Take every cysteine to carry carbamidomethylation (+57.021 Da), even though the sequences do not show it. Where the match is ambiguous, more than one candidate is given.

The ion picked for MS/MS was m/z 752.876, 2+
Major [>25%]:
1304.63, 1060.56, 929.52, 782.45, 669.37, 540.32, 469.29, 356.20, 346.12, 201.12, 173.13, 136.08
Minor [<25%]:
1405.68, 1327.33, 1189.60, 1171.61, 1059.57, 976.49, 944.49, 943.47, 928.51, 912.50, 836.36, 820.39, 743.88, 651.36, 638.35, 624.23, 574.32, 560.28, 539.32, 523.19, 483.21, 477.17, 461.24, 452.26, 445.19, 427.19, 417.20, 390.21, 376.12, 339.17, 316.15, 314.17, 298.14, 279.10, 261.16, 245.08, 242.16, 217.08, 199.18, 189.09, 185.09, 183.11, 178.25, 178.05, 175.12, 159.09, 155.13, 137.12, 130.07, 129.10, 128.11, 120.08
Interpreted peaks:
| m/z | ion |
|---|---|
| 155.13 | y1 +K[Label:13C(6)15N(2)] |
| 242.16 | y2 +S |
| 356.20 | y3 +N |
| 469.29 | y4 +L |
| 540.32 | y5 +A |
| 669.37 | y6 +E |
| 782.45 | y7 +L |
| 929.52 | y8 +F |
| 1060.56 | y9 +M |
| 1189.60 | y10 +E |
| 1304.63 | y11 +D |
| 1405.68 | y12 +T |
| 201.12 | b2 +VT |
| 316.15 | b3 +D |
| 445.19 | b4 +E |
| 137.12 | y1-H2O |
| 339.17 | y3-NH3 |
| 452.26 | y4-NH3 |
| 651.36 | y6-H2O |
| 912.50 | y8-NH3 |
| 183.11 | b2-H2O |
| 298.14 | b3-H2O |
| 427.19 | b4-H2O |
| 173.13 | a2 |
| 417.20 | a4 |
| 743.88 | precursor-H2O++ |
| 189.09 | internal-TD-CO |
| 217.08 | internal-TD |
| 245.08 | internal-DE |
| 261.16 | internal-FL |
| 314.17 | internal-LEA |
| 346.12 | internal-TDE |
| 376.12 | internal-DEM |
| 461.24 | internal-FLEA |
| 477.17 | internal-TDEM |
| 120.08 | imm(F) |
Peptide call: VTDEMFLEALNSK[Label:13C(6)15N(2)]
Estimated confidence: confident
Chemical formula: C59[13C]6H105N13[15N]2O23S | Calculated monoisotopic mass: 1503.7370 Da | Explained intensity: 79% | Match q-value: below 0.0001 | Source protein: Unconventional myosin-Id (MYO1D, O94832) | Residues: 466-478 | Protein's organism: Homo sapiens | Measured neutral mass: 1503.737 Da | Residues whose order the peaks leave open: none

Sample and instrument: Sample from Homo sapiens. Conditions of this sample: strain: PC-3; material: cells; extract: streptavidin pull-down of APEX-biotinylated proteins; silac mix: light empty-vector APEX control and heavy APEX-G3BP1. Proteolysis was carried out with trypsin. MS/MS on Orbitrap Fusion Lumos, fragmentation by HCD.